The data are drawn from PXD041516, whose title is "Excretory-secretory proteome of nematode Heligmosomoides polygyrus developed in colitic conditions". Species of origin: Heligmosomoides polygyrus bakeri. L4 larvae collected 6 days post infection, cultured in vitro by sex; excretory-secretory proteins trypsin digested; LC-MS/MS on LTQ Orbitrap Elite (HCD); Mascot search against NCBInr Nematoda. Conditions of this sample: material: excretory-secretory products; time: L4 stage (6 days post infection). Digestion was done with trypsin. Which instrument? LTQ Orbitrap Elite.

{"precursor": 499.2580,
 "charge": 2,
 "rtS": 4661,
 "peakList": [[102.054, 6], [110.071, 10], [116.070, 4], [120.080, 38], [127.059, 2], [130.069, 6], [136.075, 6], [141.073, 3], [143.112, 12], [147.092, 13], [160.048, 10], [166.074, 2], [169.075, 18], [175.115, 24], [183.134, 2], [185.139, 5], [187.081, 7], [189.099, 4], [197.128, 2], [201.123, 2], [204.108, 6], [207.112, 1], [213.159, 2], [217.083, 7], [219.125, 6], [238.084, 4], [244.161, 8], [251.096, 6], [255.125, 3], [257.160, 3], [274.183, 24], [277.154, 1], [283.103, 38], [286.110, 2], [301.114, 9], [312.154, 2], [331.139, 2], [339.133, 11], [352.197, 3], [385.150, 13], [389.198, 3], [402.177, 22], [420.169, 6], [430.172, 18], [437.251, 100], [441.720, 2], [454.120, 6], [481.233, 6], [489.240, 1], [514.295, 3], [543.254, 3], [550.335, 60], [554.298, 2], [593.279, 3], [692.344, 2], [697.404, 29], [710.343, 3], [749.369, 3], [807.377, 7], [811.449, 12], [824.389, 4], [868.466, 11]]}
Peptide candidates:
* EGNFLYVR [secure]
Modified residues: none; Bond coverage: 5 of 7; Organism: Heligmosomoides polygyrus; Neutral mass: 996.501 Da
Ions assigned: 437.251 (y3 +YVR), 550.335 (y4 +L), 697.404 (y5 +F), 811.449 (y6 +N), 868.466 (y7 +G), 301.114 (b3 +EGN), 257.160 (y2-17), 283.103 (b3-18), 430.172 (b4-18), 543.254 (b5-18), 102.054 (a1), 277.154 (internal LY), 120.080 (imm. F), 136.075 (imm. Y)